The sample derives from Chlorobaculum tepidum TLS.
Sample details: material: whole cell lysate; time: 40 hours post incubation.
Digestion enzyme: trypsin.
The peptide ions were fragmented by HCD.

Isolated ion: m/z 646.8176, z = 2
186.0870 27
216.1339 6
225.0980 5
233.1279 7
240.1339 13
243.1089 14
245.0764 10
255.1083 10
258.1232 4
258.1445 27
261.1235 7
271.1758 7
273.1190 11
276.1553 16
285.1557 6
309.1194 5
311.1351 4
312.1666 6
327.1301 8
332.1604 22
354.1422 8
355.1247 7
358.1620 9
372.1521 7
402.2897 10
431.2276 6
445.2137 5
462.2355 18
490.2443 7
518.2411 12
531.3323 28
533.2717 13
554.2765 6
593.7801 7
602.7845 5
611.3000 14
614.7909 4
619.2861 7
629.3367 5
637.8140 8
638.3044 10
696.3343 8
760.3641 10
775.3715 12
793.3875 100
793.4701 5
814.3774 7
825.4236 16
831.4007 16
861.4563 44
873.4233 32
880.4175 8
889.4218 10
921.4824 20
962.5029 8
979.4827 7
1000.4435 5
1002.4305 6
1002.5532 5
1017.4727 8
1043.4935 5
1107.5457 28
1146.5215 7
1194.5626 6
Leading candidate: ANGEKPYAWEK - 0.99
Calculated mass: 1291.6197 Da
Error: +0.7 ppm
Intensity explained: 59%
Bonds covered: 10 of 10
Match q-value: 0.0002
Source protein: L-cysteine S-thiosulfotransferase subunit SoxA (soxA, Q8KDM7)
Location: 140-150
Taxon: Chlorobaculum tepidum
Observed mass: 1291.621 Da
Residues the ladder does not order: none
Labelled peaks:
* 186.0870 = b2
* 225.0980 = b3-H2O
* 233.1279 = internal PY-CO
* 243.1089 = b3
* 258.1232 = internal AW
* 258.1445 = y2-H2O
* 261.1235 = internal PY
* 276.1553 = y2
* 332.1604 = internal PYA
* 354.1422 = b4-H2O
* 355.1247 = b4-NH3
* 372.1521 = b4
* 462.2355 = y3
* 518.2411 = internal PYAW
* 533.2717 = y4
* 554.2765 = y9++
* 602.7845 = y10-NH3++
* 611.3000 = y10++
* 637.8140 = parent-H2O++
* 638.3044 = parent-NH3++
* 696.3343 = y5
* 760.3641 = b7
* 775.3715 = y6-H2O
* 793.3875 = y6
* 814.3774 = b8-NH3
* 831.4007 = b8
* 921.4824 = y7
* 1000.4435 = b9-NH3
* 1017.4727 = b9
* 1107.5457 = y9
* 1146.5215 = b10